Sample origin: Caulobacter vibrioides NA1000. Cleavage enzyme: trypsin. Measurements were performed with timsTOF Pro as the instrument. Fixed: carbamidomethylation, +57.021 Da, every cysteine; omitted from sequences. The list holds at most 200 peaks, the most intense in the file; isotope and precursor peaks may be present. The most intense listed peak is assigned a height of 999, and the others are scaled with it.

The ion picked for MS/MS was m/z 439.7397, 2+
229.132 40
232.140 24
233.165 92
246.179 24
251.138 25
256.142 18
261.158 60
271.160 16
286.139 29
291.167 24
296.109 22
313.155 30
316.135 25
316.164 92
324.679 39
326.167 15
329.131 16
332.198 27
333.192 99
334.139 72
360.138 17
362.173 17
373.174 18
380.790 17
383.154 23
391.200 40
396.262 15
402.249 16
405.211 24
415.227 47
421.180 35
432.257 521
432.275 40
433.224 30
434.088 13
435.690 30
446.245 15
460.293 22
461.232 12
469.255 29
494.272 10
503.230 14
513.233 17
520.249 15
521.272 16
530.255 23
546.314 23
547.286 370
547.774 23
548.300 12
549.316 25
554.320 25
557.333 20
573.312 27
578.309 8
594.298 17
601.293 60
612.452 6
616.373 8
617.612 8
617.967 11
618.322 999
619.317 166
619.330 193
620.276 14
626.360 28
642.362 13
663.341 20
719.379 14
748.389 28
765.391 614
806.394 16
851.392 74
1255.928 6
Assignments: {"229.132": "y2-NH3+", "233.165": "a2+", "261.158": "b2+", "286.139": "ADV internal", "316.164": "y3-NH3+", "332.198": "b3+", "333.192": "y3+", "334.139": "FAD internal", "373.174": "ADVS internal", "415.227": "y4-NH3+", "432.257": "y4+", "530.255": "y5-NH3+", "547.286": "y5+", "601.293": "y6-NH3+", "618.322": "y6+", "619.330": "y6+ isotope", "765.391": "y7+"}
Rank 1: LFADVSAR, 0.99
Mods: none
Molecular formula: C39H63N11O12
Monoisotopic mass: 877.4658 Da
Precursor mass error: -1.0 ppm
Matched intensity: 72%
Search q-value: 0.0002
Protein match: Methionine--tRNA ligase (metG, B8H5U4)
Order not shown by the fragments: S6-R8